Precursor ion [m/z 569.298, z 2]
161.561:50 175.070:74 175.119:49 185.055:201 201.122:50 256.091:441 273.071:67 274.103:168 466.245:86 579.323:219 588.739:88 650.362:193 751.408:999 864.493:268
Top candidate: DSALTALQYR (confidence 0.99)
Theoretical neutral mass: 1136.5826 Da
Matched intensity: 91%
Fragment assignments: y1 at 175.119 | y3 at 466.245 | y4 at 579.323 | y5 at 650.362 | y6 at 751.408 | y7 at 864.493 | b3 at 274.103 | b2-H2O at 185.055 | b3-H2O at 256.091 | a2 at 175.070

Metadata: This sample is of Arabidopsis thaliana origin. Protein cleavage by trypsin.